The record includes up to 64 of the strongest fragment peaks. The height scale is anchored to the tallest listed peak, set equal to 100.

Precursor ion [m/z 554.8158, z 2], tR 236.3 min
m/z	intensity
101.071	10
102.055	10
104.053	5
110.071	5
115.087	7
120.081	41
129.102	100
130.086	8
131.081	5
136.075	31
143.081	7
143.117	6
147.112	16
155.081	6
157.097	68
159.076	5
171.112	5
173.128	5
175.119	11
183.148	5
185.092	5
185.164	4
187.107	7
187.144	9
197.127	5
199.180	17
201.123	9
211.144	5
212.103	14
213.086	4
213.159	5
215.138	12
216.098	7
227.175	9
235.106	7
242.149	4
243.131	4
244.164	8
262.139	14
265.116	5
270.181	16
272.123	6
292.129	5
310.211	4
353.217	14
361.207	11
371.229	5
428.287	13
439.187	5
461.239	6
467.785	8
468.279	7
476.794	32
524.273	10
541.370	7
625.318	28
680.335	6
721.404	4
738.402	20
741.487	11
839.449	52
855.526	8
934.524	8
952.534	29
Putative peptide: [Carbamyl]-ILTLTYVDK (0.99)
Modified residues: carbamylation on the N-terminus | Error: -0.5 ppm | Intensity explained: 56% | Cleavages seen: 8 of 8 | Protein: Signal recognition particle receptor subunit alpha (SRPRA, P08240) | Species: Homo sapiens | Order not fixed by the main ion series: none
Peak labels: 129.10: a1+, 130.09: y1-NH3+, 136.08: Imm-Y, 147.11: y1+, 157.10: b1+, 187.14: int(LT-CO), 197.13: int(LT-H2O), 215.14: int(LT), 262.14: y2+, 265.12: int(TY), 270.18: b2+, 353.22: b3-H2O+, 361.21: y3+, 371.23: b3+, 524.27: y4+, 625.32: y5+, 738.40: y6+, 839.45: y7+, 934.52: y8-H2O+, 952.53: y8+

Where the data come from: organism=Homo sapiens. Sample conditions: material: cell line; strain: 59M. Enzymatic digestion was performed using trypsin. Ion dissociation was performed by HCD.